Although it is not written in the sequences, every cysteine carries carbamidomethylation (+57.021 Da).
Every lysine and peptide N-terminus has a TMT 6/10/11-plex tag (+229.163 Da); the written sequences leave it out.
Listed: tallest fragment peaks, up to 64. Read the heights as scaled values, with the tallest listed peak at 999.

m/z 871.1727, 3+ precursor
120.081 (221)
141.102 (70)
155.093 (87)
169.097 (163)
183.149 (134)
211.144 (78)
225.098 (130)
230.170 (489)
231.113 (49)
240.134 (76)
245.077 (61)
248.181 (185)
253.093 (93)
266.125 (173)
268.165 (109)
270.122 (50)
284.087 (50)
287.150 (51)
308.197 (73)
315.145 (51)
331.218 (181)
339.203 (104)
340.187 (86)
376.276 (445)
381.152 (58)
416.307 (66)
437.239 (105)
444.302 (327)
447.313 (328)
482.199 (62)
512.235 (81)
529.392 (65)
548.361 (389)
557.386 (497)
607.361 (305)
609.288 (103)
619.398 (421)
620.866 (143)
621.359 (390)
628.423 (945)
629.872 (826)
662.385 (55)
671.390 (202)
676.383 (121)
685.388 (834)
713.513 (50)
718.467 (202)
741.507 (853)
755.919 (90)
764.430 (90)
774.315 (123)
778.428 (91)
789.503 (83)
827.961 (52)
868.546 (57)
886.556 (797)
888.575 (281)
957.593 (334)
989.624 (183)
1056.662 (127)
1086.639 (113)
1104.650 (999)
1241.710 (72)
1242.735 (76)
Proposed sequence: TLLALFTDHQWVAPAVATAK - 0.99
Modified residues: only the fixed ones; Error: +0.9 ppm; Share of listed intensity explained: 79%; Bonds covered: 19 of 19; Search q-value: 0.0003; Source protein: Neuroligin-2 (Nlgn2, Q62888); Position in protein: 450-469
Matched peaks: 120.081: immonium F | 141.102: AP-CO internal | 169.097: AP internal | 225.098: DH-CO internal | 230.170: intact tag | 240.134: APA internal | 253.093: DH internal | 266.125: HQ internal | 268.165: VAP internal | 287.150: QW-CO internal | 315.145: QW internal | 331.218: b1 | 339.203: VAPA internal | 376.276: y1 | 381.152: DHQ internal | 416.307: a2 | 444.302: b2 | 447.313: y2 | 482.199: TDHQ internal | 529.392: a3 | 548.361: y3 | 557.386: b3 | 619.398: y4 | 621.359: b9^2+ | 628.423: b4 | 676.383: b10-H2O^2+ | 685.388: b10^2+ | 713.513: a5 | 718.467: y5 | 741.507: b5 | 778.428: b11^2+ | 789.503: y6 | 827.961: b12^2+ | 868.546: y7-H2O | 886.556: y7 | 888.575: b6 | 957.593: y8 | 989.624: b7 | 1056.662: y9 | 1086.639: b8-H2O | 1104.650: b8 | 1241.710: b9 | 1242.735: y10

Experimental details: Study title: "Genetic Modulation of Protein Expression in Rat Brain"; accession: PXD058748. Biological source: Rattus norvegicus. Sample conditions: material: whole brain. Digested with trypsin. The spectra come from Orbitrap Fusion, and fragmentation was by HCD.